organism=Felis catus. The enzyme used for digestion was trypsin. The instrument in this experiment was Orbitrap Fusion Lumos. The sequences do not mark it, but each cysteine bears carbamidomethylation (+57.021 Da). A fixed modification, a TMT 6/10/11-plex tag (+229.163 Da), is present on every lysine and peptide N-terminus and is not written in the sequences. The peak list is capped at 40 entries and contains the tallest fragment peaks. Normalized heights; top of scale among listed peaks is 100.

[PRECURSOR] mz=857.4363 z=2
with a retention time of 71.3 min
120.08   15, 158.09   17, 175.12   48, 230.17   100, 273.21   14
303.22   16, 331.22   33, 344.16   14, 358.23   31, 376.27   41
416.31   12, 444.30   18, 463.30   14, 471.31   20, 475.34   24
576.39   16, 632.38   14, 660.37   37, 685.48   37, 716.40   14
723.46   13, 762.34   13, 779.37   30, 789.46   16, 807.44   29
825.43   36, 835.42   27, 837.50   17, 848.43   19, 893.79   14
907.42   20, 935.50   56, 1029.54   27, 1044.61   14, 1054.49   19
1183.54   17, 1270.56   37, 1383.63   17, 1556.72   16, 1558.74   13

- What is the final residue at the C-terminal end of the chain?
  It is arginine (R).

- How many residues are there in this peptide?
  Residues: 12.

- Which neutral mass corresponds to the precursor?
  Using (m/z − 1.00728) × 2, the mass is 1712.858 Da.

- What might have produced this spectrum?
  TISEFQPTYQDR
Certainty: 99%

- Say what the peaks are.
  230.17,tag ion
935.50,b6
175.12,y1
1270.56,y10
660.37,b4
331.22,b1
779.37,y6
807.44,b5
907.42,y7
1054.49,y8
848.43,precursor-H2O 2+
444.30,b2
1183.54,y9
158.09,y1-NH3
303.22,a1
120.08,Imm-F
632.38,a4
762.34,y6-NH3
416.31,a2

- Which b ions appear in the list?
  b1, b2, b4, b5 and b6.

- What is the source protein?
  Sodium/potassium-transporting ATPase subunit beta (ATP1B1, A0ABI7W9M3), residues 60 to 71.